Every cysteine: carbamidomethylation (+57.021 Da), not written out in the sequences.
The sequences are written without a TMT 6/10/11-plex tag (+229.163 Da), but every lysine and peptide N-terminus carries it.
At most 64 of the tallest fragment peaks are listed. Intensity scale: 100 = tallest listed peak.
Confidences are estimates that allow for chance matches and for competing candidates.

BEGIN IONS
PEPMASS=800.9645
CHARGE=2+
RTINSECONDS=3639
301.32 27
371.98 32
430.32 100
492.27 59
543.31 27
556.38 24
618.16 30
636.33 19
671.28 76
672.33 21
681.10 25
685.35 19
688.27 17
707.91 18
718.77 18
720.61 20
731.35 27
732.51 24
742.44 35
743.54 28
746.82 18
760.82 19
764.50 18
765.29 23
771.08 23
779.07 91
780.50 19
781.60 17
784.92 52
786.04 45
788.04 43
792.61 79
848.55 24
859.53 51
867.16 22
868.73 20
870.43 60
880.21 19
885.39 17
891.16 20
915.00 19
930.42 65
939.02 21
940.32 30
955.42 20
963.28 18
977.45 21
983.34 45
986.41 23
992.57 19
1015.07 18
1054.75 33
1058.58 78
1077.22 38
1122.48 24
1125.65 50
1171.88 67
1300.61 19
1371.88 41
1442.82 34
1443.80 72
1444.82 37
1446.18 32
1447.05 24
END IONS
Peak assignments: 301.32 b1 | 430.32 b2 | 543.31 b3 | 618.16 y6 | 671.28 b4 | 672.33 b4 iso1 | 731.35 y7 | 742.44 b5 | 859.53 y8 | 870.43 b6 | 930.42 y9 | 1054.75 b8 | 1058.58 y10 | 1125.65 b9 | 1171.88 y11 | 1300.61 y12
Best match: AELQAQLAALSTR, 0.99
Modified residues: only the fixed ones; Precursor mass error: -0.2 ppm; Backbone bonds with an ion: 9 of 12; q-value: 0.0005; Source protein: Golgin subfamily A member 3 (Golga3, P55937); Location: 432-444; Organism: Mus musculus

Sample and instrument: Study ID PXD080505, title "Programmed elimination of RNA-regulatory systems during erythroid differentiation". The study's record names Homo sapiens and Mus musculus. Sorted reticulocytes lysed in urea, reduced/alkylated, chloroform-methanol precipitated, Trypsin/LysC digested, TMT labeled, pooled, basic pH reversed-phase fractionated (12 fractions), nanoLC on Accucore C18, Orbitrap Lumos/Ascend with FAIMS in SPS-MS3 mode. Sample details: material: sorted blood reticulocytes; method: TMT multiplexed, SPS-MS3 with FAIMS; fraction: BPRP fraction 11. The proteins had been digested by trypsin. Fragmentation mode: CID. The fragment scans are low resolution (about ±0.5 m/z).